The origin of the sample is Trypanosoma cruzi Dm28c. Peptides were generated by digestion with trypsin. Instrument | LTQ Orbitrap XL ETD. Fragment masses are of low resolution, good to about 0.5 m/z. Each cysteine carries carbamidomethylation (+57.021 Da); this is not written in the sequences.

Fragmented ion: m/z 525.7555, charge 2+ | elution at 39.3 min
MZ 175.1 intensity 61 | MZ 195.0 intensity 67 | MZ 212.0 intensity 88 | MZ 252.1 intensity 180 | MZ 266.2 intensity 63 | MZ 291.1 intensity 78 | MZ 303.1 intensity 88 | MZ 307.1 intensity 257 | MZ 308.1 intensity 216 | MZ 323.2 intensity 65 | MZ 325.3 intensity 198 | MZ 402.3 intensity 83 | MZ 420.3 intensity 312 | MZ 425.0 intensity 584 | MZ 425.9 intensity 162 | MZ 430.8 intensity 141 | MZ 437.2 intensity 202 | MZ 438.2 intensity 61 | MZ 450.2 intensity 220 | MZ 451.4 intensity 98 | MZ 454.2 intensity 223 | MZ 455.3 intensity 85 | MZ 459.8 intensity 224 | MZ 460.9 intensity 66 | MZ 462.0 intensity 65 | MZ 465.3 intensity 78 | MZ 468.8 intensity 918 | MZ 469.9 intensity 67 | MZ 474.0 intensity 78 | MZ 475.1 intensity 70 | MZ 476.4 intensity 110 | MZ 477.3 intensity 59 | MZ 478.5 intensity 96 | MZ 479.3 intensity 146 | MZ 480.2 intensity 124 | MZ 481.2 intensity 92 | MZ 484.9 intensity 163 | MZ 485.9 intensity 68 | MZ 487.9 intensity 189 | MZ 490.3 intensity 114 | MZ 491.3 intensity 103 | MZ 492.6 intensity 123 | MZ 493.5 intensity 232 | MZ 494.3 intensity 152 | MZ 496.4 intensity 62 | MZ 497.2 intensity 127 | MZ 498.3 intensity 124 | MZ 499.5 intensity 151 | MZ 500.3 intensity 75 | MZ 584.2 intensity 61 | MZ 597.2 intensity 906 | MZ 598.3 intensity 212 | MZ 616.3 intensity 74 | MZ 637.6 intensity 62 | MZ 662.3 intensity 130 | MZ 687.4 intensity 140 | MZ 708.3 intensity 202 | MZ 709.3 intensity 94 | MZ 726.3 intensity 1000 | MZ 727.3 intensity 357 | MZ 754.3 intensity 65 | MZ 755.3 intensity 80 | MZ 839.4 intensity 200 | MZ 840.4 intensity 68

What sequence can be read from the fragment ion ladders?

Neutral mass 1049.496 Da (precursor m/z 525.7555, 2+).

Reading the y ions from the C-terminus, with water plus a proton (19.018) as the start:
y1 175.1: +156.1 = R
y2 303.1: +128.0 = K/Q
y3 450.2: +147.1 = a gap consistent with F, or M(+15.99)
y4 597.2: +147.0 = F
y5 726.3: +129.1 = E
y6 839.4: +113.1 = L/I
Beyond the last y ion, up to the whole peptide (MH+): 211.1 = possibly N + P (order not shown)

Reading the b ions from the N-terminus, with a proton (1.007) as the start:
b2 212.0: +211.0 = possibly N + P (order not shown)
b3 325.3: +113.3 = L/I
b4 454.2: +128.9 = E

Combined: {211.0}LEF{147.1}(K/Q)R. These steps give only the mass of each gap. Any L could be I.

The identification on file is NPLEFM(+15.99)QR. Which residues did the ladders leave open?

NP weighs 211.096, for the gap of 211.0.
M(+15.99) weighs 147.035, for the gap of 147.1.
Calculated mass 1049.496 Da; observed 1049.496 Da.

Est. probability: 99%
Annotation: 726.3 y5, 468.8 y7^2, 597.2 y4, 727.3 y5 iso1, 420.3 y6^2, 307.1 b3-H2O, 454.2 b4, 450.2 y3, 598.3 y4 iso1, 437.2 b4-NH3, 708.3 y5-H2O, 839.4 y6, 325.3 b3, 303.1 y2, 212.0 b2, 455.3 b4 iso1, 840.4 y6 iso1, 195.0 b2-NH3, 584.2 b5-NH3, 438.2 b4-NH3 iso1, 175.1 y1